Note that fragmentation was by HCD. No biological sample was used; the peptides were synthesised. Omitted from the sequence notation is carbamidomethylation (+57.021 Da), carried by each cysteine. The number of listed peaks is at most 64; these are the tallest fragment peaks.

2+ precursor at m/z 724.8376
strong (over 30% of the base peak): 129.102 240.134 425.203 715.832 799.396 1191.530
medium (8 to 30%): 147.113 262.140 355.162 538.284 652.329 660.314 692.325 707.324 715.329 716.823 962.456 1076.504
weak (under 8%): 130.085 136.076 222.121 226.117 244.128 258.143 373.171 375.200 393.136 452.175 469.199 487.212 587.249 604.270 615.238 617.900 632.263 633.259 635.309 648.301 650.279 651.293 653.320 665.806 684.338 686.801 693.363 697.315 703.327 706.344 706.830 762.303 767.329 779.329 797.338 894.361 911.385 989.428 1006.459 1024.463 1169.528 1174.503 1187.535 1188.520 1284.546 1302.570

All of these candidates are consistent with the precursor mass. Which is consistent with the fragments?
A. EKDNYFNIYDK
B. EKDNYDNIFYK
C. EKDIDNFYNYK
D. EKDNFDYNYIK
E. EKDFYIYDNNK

Chosen: A (EKDNYFNIYDK).

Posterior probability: 99%
Peak assignments:
715.832 → precursor-H2O++
1191.530 → y9+
799.396 → y6+
240.134 → b2-H2O+
129.102 → y1-H2O+
425.203 → y3+
262.140 → y2+
652.329 → y5+
147.113 → y1+
962.456 → y7+
660.314 → y10++
1076.504 → y8+
538.284 → y4+
355.162 → b3-H2O+
373.171 → b3+
1302.570 → b10+
136.076 → Imm-Y
632.263 → b5-H2O+
1024.463 → b8+
130.085 → y1-NH3+
1006.459 → b8-H2O+
258.143 → b2+
469.199 → b4-H2O+
244.128 → y2-H2O+
911.385 → b7+
650.279 → b5+
633.259 → b5-NH3+
487.212 → b4+
1284.546 → b10-H2O+
894.361 → b7-NH3+
1174.503 → y9-NH3+
1169.528 → b9-H2O+
1187.535 → b9+
779.329 → b6-H2O+
375.200 → int. FNI
797.338 → b6+
635.309 → y5-NH3+